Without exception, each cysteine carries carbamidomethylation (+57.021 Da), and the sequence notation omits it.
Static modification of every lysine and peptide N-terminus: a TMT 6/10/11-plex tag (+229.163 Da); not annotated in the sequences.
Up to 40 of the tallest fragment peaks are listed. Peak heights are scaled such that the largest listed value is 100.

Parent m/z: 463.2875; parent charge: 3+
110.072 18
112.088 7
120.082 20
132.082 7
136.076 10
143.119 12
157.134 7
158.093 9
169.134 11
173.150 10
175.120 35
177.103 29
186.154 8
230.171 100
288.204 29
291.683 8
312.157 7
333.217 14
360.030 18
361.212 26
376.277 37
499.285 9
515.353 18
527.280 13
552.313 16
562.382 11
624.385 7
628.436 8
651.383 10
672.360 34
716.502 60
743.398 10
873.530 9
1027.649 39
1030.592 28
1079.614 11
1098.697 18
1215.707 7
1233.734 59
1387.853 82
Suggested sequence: MPVDAIRK
Certainty: confident
Modifications: only the fixed ones | Molecular formula: C56[13C]8H112N14[15N]2O15S | Calculated mass: 1386.8423 Da | Cleavages seen: 4 of 7 | Protein's organism: Cupriavidus necator | Stretches of unproven order: P2-D4, I6-R7
What each peak is:
| m/z | ion |
|---|---|
| 376.277 | y1 +K |
| 716.502 | y4 +AIR |
| 1027.649 | y7 +PVD |
| 361.212 | b1 +M |
| 672.360 | b4 +PVD |
| 743.398 | b5 +A |
| 515.353 | y2-NH3 |
| 628.436 | y3-NH3 |
| 333.217 | a1 |
| 1387.853 | parent |
| 312.157 | int. PVD |
| 112.088 | imm R-NH3 |
| 230.171 | tag ion |

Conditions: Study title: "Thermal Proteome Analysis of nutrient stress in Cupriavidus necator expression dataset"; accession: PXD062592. Sample from Cupriavidus necator H16. Sample conditions: strain: H16; material: cells. Enzyme: trypsin. Analysis was carried out on Q Exactive. Multiply charged fragments may be listed at their singly charged m/z, since the data were charge-deconvoluted.